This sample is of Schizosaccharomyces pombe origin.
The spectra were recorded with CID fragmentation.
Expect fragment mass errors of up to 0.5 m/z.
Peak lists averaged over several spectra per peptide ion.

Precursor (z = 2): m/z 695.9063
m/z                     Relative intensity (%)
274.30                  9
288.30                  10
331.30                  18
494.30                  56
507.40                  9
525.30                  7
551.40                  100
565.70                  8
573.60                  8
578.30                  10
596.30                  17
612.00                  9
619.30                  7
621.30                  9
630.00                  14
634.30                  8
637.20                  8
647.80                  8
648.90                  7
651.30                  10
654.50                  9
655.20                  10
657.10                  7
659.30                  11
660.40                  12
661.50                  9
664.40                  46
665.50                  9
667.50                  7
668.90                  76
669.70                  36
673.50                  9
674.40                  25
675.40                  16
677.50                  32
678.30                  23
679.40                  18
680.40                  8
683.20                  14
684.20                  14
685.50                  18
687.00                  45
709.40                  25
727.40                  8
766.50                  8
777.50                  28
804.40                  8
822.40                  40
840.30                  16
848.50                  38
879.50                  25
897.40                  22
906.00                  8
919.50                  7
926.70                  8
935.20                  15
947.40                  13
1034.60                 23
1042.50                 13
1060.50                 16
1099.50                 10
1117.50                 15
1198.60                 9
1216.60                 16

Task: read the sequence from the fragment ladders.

The precursor sits at m/z 695.9063 with charge 2+, so the neutral mass is 1389.798 Da.

y ladder, read from the C-terminal end, beginning with water plus a proton (19.018):
y2 274.30: +255.28 = maybe R + V; order not shown
y3 331.30: +57.00 = G
y4 494.30: +163.00 = Y
y5 551.40: +57.10 = G
y6 664.40: +113.00 = L/I
y7 777.50: +113.10 = L/I
y8 848.50: +71.00 = A
y9 947.40: +98.90 = V
y10 1034.60: +87.20 = S
The whole peptide (MH+) lies 356.21 above the last y ion, matching an unresolved gap

b series | from N-terminus | start H+ (1.007):
b? 727.40: +726.39 = an unresolved gap
b? 897.40: +170.00 = maybe A + V, or G + L/I; order not shown
b? 1060.50: +163.10 = Y
b? 1117.50: +57.00 = G
b? 1216.60: +99.10 = V
Delta (MH+ - H2O - last b): 156.19 = R

Reading, N- to C-terminus: [gap 356.21]SVALLGYGVR (unresolved stretches are given as masses). Any L could be I.

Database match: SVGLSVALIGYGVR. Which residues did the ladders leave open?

356.21: SVGL, 356.206 by calculation
Peptide mass: 1389.798 Da (calculated).

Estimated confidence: 99%
Interpreted peaks: y2 = 274.30, y3 = 331.30, y4 = 494.30, b6-18 = 525.30, y5 = 551.40, b7-18 = 596.30, y6 = 664.40, y6+i = 665.50, precursor-18^2 = 687.00, b8-18 = 709.40, b8 = 727.40, y7 = 777.50, b9-18 = 822.40, y8 = 848.50, b10-18 = 879.50, b10 = 897.40, y9 = 947.40, y10 = 1034.60, b11-18 = 1042.50, b11 = 1060.50, b12-18 = 1099.50, b12 = 1117.50, b13-18 = 1198.60, b13 = 1216.60